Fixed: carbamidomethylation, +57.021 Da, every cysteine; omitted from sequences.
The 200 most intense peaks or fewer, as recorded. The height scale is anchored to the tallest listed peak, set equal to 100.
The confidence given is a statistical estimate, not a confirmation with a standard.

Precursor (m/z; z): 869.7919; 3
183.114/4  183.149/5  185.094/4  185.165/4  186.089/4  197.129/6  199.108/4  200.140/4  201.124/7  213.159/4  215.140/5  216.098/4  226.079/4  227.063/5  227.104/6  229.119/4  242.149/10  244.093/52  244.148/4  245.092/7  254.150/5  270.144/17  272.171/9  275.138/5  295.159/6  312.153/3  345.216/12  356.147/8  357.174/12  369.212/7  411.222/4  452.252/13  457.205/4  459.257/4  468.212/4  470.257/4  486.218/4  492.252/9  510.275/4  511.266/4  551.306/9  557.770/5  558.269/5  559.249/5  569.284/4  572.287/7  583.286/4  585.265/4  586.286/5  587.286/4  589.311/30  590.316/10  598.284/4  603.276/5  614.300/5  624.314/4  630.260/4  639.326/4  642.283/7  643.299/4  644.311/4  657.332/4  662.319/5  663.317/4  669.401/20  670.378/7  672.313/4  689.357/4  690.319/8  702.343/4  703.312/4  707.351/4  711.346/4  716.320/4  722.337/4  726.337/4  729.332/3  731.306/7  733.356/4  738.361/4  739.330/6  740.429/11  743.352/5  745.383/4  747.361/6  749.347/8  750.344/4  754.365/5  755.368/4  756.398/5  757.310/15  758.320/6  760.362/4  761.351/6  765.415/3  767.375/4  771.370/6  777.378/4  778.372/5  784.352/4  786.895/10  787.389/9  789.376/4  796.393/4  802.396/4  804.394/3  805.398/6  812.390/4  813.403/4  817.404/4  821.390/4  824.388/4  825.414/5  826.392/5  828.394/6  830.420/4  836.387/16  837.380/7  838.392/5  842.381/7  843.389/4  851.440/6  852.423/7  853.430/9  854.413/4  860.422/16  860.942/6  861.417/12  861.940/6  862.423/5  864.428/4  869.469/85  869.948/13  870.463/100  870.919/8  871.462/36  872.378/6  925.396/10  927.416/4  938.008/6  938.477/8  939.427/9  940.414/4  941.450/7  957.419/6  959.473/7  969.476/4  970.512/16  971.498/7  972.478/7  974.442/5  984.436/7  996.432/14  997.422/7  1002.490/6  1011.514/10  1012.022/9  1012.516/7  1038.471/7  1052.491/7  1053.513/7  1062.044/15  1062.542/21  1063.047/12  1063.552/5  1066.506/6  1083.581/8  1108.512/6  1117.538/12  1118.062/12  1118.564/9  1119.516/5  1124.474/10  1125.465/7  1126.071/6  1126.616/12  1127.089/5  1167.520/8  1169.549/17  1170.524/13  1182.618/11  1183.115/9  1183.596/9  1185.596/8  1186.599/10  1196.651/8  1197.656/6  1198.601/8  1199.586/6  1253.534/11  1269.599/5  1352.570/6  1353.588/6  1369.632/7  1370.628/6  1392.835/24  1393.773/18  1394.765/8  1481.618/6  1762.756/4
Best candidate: not identified
Precursor neutral mass: 2606.354 Da

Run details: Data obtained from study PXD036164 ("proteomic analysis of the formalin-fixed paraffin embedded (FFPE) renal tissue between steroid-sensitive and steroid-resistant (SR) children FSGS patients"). In terms of species, the sample is from Homo sapiens. Sample details: material: kidney biopsy, formalin-fixed paraffin-embedded; clinical group: focal segmental glomerulosclerosis (children). The digest was prepared with trypsin. Mass spectrometer: Q Exactive HF. Fragmentation method: HCD.